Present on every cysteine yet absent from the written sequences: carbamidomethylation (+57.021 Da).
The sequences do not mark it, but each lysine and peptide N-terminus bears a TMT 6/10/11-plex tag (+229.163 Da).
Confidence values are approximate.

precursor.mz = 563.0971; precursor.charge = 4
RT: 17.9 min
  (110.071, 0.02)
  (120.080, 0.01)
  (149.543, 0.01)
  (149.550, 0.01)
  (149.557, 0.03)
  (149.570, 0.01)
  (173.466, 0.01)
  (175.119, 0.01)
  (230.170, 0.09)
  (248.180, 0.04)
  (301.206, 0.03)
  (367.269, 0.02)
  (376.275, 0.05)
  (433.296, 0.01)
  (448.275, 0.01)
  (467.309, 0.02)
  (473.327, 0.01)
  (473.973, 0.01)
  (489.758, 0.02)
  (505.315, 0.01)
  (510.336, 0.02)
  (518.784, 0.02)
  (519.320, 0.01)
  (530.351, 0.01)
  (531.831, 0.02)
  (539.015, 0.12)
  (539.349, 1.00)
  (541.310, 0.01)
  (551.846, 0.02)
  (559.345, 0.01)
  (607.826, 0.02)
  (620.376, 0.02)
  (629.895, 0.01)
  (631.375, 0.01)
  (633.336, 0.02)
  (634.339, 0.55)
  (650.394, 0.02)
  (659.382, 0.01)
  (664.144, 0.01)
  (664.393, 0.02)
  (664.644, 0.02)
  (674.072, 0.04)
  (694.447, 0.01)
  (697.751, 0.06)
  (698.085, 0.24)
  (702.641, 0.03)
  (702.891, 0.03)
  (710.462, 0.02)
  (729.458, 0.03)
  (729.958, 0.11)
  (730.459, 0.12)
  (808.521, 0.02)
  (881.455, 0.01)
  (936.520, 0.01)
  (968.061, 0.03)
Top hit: AFADPVKEAEKK
Conf.: 99%
Other candidates: none close
Calculated monoisotopic mass: 2248.3602 Da
Precursor mass error: -0.4 ppm
Share of listed intensity explained: 59%
Organism: Chaetomium thermophilum
Interpreted peaks:
  (110.071, 0.02) [?]
  (120.080, 0.01) [F immonium]
  (149.543, 0.01) [?]
  (149.550, 0.01) [?]
  (149.557, 0.03) [?]
  (149.570, 0.01) [?]
  (173.466, 0.01) [?]
  (175.119, 0.01) [?]
  (230.170, 0.09) [intact tag]
  (248.180, 0.04) [?]
  (301.206, 0.03) [b1]
  (367.269, 0.02) [y2++]
  (376.275, 0.05) [y1]
  (433.296, 0.01) [?]
  (448.275, 0.01) [b2]
  (467.309, 0.02) [y4++]
  (473.327, 0.01) [?]
  (473.973, 0.01) [y6+++]
  (489.758, 0.02) [?]
  (505.315, 0.01) [?]
  (510.336, 0.02) [?]
  (518.784, 0.02) [?]
  (519.320, 0.01) [?]
  (530.351, 0.01) [?]
  (531.831, 0.02) [y5++]
  (539.015, 0.12) [?]
  (539.349, 1.00) [y8+++]
  (541.310, 0.01) [?]
  (551.846, 0.02) [?]
  (559.345, 0.01) [?]
  (607.826, 0.02) [?]
  (620.376, 0.02) [?]
  (629.895, 0.01) [?]
  (631.375, 0.01) [?]
  (633.336, 0.02) [?]
  (634.339, 0.55) [b4]
  (650.394, 0.02) [y11+++]
  (659.382, 0.01) [?]
  (664.144, 0.01) [?]
  (664.393, 0.02) [?]
  (664.644, 0.02) [?]
  (674.072, 0.04) [?]
  (694.447, 0.01) [?]
  (697.751, 0.06) [?]
  (698.085, 0.24) [?]
  (702.641, 0.03) [?]
  (702.891, 0.03) [?]
  (710.462, 0.02) [y6++]
  (729.458, 0.03) [?]
  (729.958, 0.11) [?]
  (730.459, 0.12) [?]
  (808.521, 0.02) [y8++]
  (881.455, 0.01) [?]
  (936.520, 0.01) [?]
  (968.061, 0.03) [?]

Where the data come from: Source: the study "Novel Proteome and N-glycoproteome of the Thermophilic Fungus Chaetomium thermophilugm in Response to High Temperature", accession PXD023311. In terms of species, the sample is from Thermochaetoides thermophila. Conditions of this sample: strain: CGMCC 3.17990; material: mycelium; medium: CCM medium; time: 3 days growth; temperature: 30, 50 and 55 °C mixed in one TMT set; fraction: 5. The enzyme used for digestion was trypsin. Run on Q Exactive Plus, fragmented with HCD.